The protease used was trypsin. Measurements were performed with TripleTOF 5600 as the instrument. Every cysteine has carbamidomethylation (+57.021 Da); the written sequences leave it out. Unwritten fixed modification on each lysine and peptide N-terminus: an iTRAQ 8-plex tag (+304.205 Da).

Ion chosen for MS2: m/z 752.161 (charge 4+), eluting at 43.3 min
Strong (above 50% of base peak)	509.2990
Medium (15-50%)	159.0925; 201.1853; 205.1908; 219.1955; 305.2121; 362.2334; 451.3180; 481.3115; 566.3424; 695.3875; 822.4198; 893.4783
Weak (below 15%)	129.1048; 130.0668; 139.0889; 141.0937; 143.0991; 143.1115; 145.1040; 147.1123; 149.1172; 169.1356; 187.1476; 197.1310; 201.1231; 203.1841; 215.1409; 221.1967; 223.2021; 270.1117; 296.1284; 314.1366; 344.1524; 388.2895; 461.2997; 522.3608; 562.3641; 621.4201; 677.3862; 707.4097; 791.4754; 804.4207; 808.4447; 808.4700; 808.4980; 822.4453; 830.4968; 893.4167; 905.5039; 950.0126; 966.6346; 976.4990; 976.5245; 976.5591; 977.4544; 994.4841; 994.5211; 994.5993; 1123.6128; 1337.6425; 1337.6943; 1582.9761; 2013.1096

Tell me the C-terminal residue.
K = lysine.

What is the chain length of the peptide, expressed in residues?
18 residues in total.

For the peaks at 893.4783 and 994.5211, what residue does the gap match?
A residue mass of 101.0477, that of threonine (T), matches the observed gap of 101.0428.

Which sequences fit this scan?
GFPTDATLDDIKEWLEDK - firm

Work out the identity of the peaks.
[(159.0925, "immonium W"), (305.2121, "whole tag"), (314.1366, "internal PTD"), (362.2334, "b1"), (451.3180, "y1"), (481.3115, "a2"), (509.2990, "b2"), (566.3424, "y2"), (677.3862, "y3-H2O"), (695.3875, "y3"), (707.4097, "b4"), (804.4207, "b5-H2O"), (808.4700, "y4"), (822.4198, "b5"), (893.4783, "b6"), (950.0126, "y10²⁺"), (976.4990, "b7-H2O"), (976.5245, "y5-H2O"), (994.5211, "b7"), (1123.6128, "y6"), (1337.6425, "b10")]

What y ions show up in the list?
y1, y2, y3, y4, y6 and y10.